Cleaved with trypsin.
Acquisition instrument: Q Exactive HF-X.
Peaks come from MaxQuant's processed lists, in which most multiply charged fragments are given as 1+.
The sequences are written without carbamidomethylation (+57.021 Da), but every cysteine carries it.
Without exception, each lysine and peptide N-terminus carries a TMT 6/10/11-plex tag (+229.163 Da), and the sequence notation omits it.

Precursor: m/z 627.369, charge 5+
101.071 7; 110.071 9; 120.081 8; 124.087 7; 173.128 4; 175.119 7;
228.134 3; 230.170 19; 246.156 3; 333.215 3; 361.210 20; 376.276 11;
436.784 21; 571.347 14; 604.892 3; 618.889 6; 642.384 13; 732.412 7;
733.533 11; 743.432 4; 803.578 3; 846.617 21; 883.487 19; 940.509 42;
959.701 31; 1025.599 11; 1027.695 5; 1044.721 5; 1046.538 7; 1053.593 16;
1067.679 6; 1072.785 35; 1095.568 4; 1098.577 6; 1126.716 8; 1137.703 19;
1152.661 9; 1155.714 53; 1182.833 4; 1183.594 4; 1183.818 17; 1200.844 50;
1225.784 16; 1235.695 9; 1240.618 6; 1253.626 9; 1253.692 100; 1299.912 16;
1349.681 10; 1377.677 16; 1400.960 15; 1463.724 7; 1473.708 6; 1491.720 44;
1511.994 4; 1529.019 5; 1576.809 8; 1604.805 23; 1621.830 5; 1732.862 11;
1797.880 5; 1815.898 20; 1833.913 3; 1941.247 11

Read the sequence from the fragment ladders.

The 5+ precursor ion, m/z 627.369, has neutral mass 3131.809 Da.

The y ladder begins at 19.018 (water plus a proton) and is read from the C-terminus:
y1 376.276: +357.258 = K(+229.16)
y2 733.533: +357.257 = K(+229.16)
y3 846.617: +113.084 = L/I
y4 959.701: +113.084 = L/I
y5 1072.785: +113.084 = L/I
y6 1200.844: +128.059 = Q
y7 1299.912: +99.068 = V
y8 1400.960: +101.048 = T
y9 1529.019: +128.059 = Q
Delta mass, final y ion to intact peptide (MH+): 1603.80 = a stretch that the mass alone does not identify

b ladder, starting at 1.007 for a proton, read from the N-terminus:
b1 361.210: +360.203 = M with the terminal +229.16
b3 571.347: +210.137 = a gap (could be L/I + P, in either order)
b4 642.384: +71.037 = A
b5 743.432: +101.048 = T
b? 1046.538: +303.106 = a stretch that the mass alone does not identify
b? 1183.594: +137.056 = H
b? 1240.618: +57.024 = G
b? 1377.677: +137.059 = H
b? 1491.720: +114.043 = N
b? 1604.805: +113.085 = L/I
b? 1732.862: +128.057 = Q
b? 1833.913: +101.051 = T

Sequence with mass gaps: M{210.137}AT{303.106}HGHNLQTVQLLLKK. L is written for L/I.

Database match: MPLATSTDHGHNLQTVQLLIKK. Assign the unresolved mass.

- PL: calculated 210.137, observed 210.137
- STD: calculated 303.107, observed 303.106
The peptide's calculated mass is 3131.810 Da.

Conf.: confident
Peak labels:
376.28: y1
733.53: y2
846.62: y3
959.70: y4
1072.79: y5
1200.84: y6
1299.91: y7
1400.96: y8
1529.02: y9
361.21: b1
571.35: b3
642.38: b4
743.43: b5
1046.54: b8
1183.59: b9
1240.62: b10
1377.68: b11
1491.72: b12
1604.81: b13
1732.86: b14
1833.91: b15
1183.82: y6-NH3
1511.99: y9-NH3
1473.71: b12-H2O
1815.90: b15-H2O
333.22: a1
1349.68: a11
1463.72: a12
1576.81: a13
228.13: int NL
101.07: imm. Q
110.07: imm. H
230.17: tag ion